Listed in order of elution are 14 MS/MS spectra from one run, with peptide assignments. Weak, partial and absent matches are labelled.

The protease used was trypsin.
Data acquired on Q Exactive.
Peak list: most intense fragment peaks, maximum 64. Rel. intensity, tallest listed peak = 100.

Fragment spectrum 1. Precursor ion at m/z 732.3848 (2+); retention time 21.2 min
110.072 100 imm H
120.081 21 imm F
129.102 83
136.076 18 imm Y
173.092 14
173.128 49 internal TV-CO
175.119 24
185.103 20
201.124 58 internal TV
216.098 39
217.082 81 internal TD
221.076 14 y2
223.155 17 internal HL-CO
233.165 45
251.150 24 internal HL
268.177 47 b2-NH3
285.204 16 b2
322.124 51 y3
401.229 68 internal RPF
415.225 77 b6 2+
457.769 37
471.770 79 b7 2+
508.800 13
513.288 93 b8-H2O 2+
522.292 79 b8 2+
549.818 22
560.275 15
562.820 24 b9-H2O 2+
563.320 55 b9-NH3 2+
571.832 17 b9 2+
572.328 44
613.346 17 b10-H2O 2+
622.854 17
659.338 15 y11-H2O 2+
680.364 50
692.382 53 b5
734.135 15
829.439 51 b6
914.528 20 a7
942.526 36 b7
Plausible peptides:
- KRPFYHLTVTDS (confidence 99%)

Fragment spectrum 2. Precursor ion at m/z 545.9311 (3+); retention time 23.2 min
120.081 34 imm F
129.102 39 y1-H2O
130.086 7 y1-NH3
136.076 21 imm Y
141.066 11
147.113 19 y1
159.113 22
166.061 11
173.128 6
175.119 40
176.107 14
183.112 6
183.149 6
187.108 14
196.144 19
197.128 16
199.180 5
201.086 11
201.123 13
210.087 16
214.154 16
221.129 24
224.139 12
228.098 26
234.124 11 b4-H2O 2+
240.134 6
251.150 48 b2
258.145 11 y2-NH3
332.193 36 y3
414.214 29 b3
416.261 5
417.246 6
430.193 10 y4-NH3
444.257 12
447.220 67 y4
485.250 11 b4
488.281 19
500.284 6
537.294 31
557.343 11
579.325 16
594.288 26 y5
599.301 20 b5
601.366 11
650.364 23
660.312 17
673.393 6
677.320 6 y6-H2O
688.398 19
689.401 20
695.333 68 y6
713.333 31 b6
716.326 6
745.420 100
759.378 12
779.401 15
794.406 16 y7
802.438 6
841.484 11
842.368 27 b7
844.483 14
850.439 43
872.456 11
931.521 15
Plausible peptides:
- LHYANNEVTFN(deam)GQK (confidence 99%)

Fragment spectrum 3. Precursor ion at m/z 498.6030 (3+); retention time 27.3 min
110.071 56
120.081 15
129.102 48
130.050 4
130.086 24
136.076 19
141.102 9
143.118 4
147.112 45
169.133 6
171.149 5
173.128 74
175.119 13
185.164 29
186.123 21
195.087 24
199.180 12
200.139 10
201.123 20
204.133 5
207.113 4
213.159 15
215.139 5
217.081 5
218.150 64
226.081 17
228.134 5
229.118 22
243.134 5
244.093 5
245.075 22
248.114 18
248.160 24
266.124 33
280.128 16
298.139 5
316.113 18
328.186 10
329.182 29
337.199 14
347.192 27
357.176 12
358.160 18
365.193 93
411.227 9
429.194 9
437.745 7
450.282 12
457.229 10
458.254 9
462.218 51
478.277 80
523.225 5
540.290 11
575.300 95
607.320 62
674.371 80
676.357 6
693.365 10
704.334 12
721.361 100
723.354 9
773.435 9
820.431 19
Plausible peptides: not identified

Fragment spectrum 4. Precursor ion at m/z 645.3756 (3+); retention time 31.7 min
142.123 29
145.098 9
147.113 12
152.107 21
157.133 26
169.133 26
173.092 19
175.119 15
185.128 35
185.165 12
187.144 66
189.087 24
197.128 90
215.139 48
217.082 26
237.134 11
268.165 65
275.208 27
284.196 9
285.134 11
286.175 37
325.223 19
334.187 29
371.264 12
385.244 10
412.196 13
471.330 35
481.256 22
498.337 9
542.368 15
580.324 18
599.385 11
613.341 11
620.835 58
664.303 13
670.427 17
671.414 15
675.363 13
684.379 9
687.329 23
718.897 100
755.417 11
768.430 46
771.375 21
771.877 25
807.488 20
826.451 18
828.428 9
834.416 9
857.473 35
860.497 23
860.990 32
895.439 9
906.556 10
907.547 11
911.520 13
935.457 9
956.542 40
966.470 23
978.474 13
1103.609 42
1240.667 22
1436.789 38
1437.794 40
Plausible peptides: unidentified

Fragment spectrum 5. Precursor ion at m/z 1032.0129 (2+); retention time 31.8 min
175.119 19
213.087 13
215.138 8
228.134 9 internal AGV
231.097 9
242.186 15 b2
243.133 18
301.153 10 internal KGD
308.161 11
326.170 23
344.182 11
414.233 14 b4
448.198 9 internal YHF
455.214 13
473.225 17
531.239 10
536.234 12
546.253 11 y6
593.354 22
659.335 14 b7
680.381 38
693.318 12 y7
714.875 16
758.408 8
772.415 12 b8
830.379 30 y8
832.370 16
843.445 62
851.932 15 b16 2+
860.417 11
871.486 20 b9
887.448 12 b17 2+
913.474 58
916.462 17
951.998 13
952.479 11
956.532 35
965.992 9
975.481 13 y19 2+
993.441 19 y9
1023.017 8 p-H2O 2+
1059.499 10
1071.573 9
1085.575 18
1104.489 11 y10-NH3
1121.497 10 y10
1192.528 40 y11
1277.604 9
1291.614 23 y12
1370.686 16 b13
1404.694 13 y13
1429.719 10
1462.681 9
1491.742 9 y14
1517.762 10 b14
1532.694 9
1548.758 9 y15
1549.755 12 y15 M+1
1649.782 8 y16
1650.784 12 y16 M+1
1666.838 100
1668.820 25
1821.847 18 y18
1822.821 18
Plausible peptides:
- IKGDTGSLVAQYHFGQAGVD (confidence 99%)

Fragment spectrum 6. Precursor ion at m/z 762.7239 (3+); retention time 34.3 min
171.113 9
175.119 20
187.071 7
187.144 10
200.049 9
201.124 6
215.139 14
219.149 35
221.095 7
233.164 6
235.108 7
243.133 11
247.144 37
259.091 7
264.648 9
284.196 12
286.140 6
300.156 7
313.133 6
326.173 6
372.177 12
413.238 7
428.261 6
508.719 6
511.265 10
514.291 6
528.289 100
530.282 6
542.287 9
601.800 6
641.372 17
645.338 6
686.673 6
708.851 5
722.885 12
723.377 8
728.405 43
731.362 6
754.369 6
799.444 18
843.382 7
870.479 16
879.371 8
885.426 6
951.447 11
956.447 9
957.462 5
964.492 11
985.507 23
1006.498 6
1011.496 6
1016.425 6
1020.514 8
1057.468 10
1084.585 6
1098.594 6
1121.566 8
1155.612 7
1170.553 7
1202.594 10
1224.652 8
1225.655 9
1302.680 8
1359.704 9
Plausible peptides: unknown

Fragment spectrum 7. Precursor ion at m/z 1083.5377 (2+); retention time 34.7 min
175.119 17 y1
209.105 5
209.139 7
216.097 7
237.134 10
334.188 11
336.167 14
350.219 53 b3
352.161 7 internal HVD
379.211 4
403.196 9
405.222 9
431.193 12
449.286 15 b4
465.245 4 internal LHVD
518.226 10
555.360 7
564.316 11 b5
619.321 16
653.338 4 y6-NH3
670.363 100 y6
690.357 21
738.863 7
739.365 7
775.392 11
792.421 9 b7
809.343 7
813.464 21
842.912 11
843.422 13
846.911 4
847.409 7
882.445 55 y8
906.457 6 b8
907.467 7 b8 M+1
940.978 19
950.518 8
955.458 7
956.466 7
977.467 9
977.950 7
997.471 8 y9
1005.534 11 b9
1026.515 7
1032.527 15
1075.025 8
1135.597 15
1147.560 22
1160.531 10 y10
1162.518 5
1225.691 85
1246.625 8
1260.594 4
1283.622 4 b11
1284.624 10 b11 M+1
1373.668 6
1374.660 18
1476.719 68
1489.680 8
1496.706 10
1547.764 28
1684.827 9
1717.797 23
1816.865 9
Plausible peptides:
- VLHVDLDNVYDPDPAQQAR via the M+1 peak (confidence 99%)

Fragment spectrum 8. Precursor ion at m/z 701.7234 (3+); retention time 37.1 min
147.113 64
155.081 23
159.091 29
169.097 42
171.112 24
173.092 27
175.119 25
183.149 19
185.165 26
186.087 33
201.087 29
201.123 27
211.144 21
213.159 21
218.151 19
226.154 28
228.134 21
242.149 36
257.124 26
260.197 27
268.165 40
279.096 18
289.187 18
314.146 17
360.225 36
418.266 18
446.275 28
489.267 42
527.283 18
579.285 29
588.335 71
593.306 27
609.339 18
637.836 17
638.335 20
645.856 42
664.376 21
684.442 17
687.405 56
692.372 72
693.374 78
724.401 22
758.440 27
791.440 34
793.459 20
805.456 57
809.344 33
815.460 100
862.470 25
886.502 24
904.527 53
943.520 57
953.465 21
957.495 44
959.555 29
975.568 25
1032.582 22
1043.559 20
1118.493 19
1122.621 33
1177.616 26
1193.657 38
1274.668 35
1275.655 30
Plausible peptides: unassigned

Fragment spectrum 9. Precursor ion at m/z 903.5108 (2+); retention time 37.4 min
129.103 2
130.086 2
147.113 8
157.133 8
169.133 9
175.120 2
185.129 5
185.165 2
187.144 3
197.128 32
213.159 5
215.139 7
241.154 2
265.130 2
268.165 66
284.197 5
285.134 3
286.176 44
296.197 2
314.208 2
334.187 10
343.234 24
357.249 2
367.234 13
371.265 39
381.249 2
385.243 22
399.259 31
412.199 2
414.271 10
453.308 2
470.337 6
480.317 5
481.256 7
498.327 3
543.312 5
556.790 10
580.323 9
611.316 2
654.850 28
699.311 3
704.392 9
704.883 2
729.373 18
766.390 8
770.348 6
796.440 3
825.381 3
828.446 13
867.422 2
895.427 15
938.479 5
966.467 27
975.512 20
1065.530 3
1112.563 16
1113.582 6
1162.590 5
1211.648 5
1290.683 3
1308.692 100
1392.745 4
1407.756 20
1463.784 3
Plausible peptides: unidentified

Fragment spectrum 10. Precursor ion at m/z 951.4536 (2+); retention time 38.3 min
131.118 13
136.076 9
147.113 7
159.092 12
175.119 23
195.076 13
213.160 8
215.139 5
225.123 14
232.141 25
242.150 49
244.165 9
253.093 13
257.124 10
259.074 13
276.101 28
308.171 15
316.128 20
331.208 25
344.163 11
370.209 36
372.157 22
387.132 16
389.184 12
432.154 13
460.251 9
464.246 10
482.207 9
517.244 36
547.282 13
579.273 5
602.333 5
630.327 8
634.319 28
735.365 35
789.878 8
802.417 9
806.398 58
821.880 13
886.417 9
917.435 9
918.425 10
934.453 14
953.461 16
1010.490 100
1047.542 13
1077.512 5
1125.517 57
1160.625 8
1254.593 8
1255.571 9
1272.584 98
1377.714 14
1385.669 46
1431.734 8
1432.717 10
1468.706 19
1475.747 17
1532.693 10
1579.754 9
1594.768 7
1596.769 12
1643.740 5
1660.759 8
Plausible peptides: none found

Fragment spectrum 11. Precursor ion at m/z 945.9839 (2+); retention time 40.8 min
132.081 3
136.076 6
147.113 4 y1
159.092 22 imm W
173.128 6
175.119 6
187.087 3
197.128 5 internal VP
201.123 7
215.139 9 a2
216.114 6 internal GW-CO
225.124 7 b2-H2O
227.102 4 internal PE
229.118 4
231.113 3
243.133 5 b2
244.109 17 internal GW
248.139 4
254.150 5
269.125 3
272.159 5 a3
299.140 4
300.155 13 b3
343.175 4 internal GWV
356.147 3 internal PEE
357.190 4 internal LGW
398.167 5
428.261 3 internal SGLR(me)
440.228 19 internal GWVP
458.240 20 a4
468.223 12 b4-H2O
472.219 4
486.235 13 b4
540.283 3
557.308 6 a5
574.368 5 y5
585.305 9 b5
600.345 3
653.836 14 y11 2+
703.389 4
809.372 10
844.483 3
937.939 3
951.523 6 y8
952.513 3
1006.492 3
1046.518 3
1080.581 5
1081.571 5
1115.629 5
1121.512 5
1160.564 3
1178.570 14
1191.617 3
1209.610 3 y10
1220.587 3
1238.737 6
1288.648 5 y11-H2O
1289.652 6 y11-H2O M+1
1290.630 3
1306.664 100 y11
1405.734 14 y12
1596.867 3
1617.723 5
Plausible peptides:
- ELGWVPEETFESGLR(me)K (confidence 80%)
- other (confidence 20%)

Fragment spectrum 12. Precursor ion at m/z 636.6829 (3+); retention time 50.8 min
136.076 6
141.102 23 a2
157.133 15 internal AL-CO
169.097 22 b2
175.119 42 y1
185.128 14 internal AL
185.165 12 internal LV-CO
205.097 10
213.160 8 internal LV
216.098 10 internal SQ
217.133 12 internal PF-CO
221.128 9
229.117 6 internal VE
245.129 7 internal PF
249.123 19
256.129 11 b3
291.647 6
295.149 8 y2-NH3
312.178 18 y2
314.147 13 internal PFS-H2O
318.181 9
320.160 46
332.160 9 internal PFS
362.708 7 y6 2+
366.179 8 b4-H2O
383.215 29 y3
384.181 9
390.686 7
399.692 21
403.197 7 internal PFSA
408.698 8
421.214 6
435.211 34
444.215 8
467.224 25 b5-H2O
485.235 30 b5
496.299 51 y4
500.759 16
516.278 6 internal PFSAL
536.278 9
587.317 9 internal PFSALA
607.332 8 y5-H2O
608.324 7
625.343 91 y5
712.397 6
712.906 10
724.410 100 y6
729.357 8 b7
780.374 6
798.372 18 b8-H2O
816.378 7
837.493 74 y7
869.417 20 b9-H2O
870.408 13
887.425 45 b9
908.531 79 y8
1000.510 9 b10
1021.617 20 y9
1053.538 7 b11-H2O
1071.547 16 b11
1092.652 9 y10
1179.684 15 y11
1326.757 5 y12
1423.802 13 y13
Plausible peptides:
- PASQTPFSALALVELAHR (confidence 99%)

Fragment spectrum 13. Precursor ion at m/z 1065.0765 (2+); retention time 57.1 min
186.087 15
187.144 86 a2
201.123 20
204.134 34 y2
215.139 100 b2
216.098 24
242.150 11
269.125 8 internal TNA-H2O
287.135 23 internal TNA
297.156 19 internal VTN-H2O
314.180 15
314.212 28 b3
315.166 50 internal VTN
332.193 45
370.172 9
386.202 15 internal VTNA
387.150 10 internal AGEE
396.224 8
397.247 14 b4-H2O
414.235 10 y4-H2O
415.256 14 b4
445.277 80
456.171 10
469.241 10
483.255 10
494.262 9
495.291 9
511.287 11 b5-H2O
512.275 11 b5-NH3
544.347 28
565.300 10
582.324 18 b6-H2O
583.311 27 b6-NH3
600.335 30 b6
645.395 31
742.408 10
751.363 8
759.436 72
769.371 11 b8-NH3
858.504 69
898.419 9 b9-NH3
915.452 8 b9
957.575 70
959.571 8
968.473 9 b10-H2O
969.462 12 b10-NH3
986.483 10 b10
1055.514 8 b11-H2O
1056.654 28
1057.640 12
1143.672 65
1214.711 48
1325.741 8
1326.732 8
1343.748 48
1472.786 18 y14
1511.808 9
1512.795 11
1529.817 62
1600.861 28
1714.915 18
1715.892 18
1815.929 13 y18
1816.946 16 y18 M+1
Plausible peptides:
- TIVTNAGEEASVVVNNVLN(deam)GK (confidence 30%)
- TIVTNAGEEASVVVNNVLNGK via the M+1 peak (confidence 30%)
- TIVTNAGEEASVVVNN(deam)VLNGK (confidence 15%)
- TIVTNAGEEASVVVN(deam)NVLNGK (confidence 10%)
- other (confidence 15%)

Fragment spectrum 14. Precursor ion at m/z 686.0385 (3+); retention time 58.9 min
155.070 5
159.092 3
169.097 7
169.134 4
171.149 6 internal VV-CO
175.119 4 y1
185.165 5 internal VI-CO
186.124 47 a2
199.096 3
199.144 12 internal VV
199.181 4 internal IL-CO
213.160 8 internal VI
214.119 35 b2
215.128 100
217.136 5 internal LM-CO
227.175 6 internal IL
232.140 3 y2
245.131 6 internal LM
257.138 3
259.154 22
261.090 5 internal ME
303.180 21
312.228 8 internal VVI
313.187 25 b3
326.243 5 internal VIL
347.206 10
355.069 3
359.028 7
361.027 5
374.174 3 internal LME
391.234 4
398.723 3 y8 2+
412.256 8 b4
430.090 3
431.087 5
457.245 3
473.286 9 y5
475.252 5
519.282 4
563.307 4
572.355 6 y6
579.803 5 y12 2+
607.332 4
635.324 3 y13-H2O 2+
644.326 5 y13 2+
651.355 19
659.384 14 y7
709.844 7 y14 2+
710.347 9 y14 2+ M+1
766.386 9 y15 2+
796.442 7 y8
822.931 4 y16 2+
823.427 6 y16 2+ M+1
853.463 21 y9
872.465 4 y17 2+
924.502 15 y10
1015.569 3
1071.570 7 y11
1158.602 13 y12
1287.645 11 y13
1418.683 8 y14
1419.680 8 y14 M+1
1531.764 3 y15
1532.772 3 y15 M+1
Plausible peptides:
- NVVVILMESFAGHSVGALGR (confidence 99%)